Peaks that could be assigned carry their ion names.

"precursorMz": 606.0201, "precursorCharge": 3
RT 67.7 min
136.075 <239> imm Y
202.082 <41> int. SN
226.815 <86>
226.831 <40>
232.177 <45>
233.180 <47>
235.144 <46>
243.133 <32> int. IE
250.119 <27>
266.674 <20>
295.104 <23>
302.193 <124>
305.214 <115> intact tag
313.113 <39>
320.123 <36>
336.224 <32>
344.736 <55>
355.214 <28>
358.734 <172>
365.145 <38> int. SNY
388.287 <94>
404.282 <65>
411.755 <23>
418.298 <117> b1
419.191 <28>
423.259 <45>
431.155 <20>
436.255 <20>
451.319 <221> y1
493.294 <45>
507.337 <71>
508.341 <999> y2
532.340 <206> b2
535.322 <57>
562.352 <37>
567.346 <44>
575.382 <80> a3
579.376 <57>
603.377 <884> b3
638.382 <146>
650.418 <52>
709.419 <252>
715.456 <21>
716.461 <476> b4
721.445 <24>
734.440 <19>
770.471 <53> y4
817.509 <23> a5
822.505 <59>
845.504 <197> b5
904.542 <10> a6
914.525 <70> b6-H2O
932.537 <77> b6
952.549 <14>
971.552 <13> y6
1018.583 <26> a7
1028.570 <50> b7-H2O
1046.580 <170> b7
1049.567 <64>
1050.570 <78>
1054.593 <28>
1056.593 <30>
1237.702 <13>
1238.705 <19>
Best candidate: (tmtpro)-LNAIESNYVGK(tmtpro) (99%)
Mass error: -0.2 ppm
Cleavages seen: 9 of 10
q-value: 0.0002
Precursor neutral mass: 1815.038 Da
Order not shown by the fragments: Y8-V9

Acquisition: Cleaved with trypsin. MS used: Orbitrap Fusion Lumos.